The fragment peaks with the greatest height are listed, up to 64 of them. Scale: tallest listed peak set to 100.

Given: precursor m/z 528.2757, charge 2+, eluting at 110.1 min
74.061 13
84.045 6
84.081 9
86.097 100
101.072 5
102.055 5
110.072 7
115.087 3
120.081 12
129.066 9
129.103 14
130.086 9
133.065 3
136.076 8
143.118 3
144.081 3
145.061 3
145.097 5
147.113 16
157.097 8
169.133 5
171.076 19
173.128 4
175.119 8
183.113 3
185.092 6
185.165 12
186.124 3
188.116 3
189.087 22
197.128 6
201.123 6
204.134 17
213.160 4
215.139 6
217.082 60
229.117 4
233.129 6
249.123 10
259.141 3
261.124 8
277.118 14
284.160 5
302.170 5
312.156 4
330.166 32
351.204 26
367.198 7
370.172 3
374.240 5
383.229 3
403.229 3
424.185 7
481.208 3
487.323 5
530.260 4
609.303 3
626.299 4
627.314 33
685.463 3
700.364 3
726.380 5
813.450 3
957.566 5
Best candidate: TDLVP[Oxidation]YFGK
Confidence: 40%
Precursor neutral mass: 1054.537 Da
Peak annotations:
ion	m/z
a1	74.061
Imm-K-NH3	84.081
Imm-L/I	86.097
Imm-F	120.081
y1-H2O	129.103
y1-NH3	130.086
Imm-Y	136.076
y1	147.113
int(LV-CO)	185.165
y2-H2O	186.124
a2	189.087
int(DL-CO)	201.123
y2	204.134
int(LV)	213.160
b2	217.082
int(DL)	229.117
y4-NH3++	249.123
int(P[Oxidation]Y)	277.118
a3	302.170
b3-H2O	312.156
b3	330.166
y3	351.204
int(P[Oxidation]YF)	424.185
int(P[Oxidation]YFG)	481.208
y5	627.314
y6	726.380

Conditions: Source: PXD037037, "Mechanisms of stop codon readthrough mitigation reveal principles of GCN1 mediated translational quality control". The study covers Caenorhabditis elegans and Homo sapiens. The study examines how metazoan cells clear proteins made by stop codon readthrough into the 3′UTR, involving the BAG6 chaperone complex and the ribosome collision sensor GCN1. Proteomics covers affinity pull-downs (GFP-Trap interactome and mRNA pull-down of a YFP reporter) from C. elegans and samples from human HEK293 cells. The digesting enzyme was trypsin. Measured on Q Exactive HF (HCD).